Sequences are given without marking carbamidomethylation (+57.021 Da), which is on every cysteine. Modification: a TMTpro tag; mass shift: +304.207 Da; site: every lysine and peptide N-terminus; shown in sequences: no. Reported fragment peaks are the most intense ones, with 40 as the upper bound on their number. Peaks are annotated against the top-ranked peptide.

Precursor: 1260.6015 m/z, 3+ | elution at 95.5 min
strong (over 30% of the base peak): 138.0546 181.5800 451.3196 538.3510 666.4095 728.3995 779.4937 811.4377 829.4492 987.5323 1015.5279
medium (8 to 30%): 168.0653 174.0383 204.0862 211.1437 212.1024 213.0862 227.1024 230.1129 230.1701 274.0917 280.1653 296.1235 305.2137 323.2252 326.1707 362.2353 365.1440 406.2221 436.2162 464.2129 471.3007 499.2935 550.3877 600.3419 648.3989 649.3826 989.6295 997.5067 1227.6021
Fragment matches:
y1+ 451.3196
y2+ 538.3510
y3+ 666.4095
y4+ 779.4937
y6+ 989.6295
b1+ 362.2353
b2+ 499.2935
b3+ 600.3419
b4+ 728.3995
b5+ 829.4492
b6+ 1015.5279
b8+ 1227.6021
y3-H2O+ 648.3989
y3-NH3+ 649.3826
b5-H2O+ 811.4377
b5-H2O++ 406.2221
b6-H2O+ 997.5067
a2+ 471.3007
a6+ 987.5323
PL internal 211.1437
TQ-H2O internal 212.1024
PD internal 213.0862
PE internal 227.1024
TQ internal 230.1129
PEV internal 326.1707
intact tag 305.2137
Putative peptide: GHTQTWPDTSS[+79.9663]PEVMQTQVES[+79.9663]PLLQSK - weak / GHTQTWPDTS[+79.9663]SPEVMQTQVES[+79.9663]PLLQSK - very weak / GHTQTWPDTSSPEVMQT[+79.9663]QVES[+79.9663]PLLQSK - very weak / GHTQTWPDT[+79.9663]SSPEVMQTQVES[+79.9663]PLLQSK - very weak
Same sequence; the site is what is uncertain.
Precursor neutral mass: 3778.783 Da

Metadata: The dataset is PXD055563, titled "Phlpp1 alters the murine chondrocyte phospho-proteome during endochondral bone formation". The sample material stems from Mus musculus. Experimental condition: material: chondrocytes; extract: phosphopeptide enriched (Fe-NTA); fraction: 03. The protease used was trypsin. The measurements were made on Orbitrap Fusion Lumos.